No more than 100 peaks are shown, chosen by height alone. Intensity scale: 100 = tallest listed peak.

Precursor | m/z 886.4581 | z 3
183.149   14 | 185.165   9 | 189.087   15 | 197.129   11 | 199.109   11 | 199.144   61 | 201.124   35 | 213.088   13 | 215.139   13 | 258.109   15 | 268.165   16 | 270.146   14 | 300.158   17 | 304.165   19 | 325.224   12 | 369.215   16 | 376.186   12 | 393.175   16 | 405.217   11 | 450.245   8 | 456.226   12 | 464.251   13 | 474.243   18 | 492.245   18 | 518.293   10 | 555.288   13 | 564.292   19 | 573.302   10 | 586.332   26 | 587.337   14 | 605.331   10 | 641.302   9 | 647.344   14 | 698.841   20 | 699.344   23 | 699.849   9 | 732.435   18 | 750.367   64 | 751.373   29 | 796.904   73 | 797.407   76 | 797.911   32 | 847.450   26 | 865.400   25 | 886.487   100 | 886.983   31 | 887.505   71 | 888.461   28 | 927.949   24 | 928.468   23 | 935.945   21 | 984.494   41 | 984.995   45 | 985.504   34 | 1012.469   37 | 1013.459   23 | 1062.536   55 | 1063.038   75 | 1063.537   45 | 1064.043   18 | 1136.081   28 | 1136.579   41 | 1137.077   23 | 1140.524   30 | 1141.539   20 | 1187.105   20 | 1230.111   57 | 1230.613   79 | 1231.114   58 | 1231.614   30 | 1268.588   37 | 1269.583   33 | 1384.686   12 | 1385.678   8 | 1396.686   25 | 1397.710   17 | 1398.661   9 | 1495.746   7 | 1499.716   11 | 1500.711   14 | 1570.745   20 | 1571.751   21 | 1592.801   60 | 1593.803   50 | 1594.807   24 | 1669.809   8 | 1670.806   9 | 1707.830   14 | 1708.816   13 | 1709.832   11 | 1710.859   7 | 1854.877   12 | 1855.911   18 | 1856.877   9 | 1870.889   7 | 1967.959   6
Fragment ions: int(ST) at 189.087; int(PV) at 197.129; b2 at 199.144; int(DP) at 213.088; b3-H2O at 268.165; int(FGV) at 304.165; int(PVK) at 325.224; b4-H2O at 369.215; int(IFD) at 376.186; int(STFG) at 393.175; int(TFGV) at 405.217; y3 at 450.245; y4 at 564.292; b6-H2O at 573.302; y10^2 at 698.841; y10^2 isotope at 699.344; y10^2 2nd isotope at 699.849; y5 at 750.367; y5 isotope at 751.373; y12^2 at 796.904; y12^2 isotope at 797.407; y12^2 2nd isotope at 797.911; y6 at 865.400; b16-NH3^2 at 888.461; y14^2 at 927.949; y15^2 at 984.494; y15^2 isotope at 984.995; y15^2 2nd isotope at 985.504; y7 at 1012.469; y17^2 at 1062.536; y17^2 isotope at 1063.038; y17^2 2nd isotope at 1063.537; y17^2 3rd isotope at 1064.043; y18^2 at 1136.081; y18^2 isotope at 1136.579; y18^2 2nd isotope at 1137.077; y8 at 1140.524; y20^2 at 1230.111; y20^2 isotope at 1230.613; y20^2 2nd isotope at 1231.114; y20^2 3rd isotope at 1231.614; y9 at 1268.588; y9 isotope at 1269.583; y10 at 1396.686; y11 at 1495.746; y12 at 1592.801; y12 isotope at 1593.803; y12 2nd isotope at 1594.807; y13 at 1707.830; y14 at 1854.877; y15 at 1967.959
Peptide matches:
1) VVSTFGVIFDPVKQQFDWNQFR (very high)
Modifications: none
Molecular formula: C126H181N31O33
Calculated mass: 2656.3438 Da
Precursor mass error: +3.3 ppm
Cleavages seen: 16 of 21
Protein's organism: Mus musculus
Precursor neutral mass: 2656.352 Da

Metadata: The analysed material came from Mus musculus. Sample conditions: material: nuclear extract; extract: GFP-trap immunoprecipitate. Enzyme used for proteolysis: trypsin. The peptide ions were fragmented by HCD; the mass spectrometer was Q Exactive HF-X.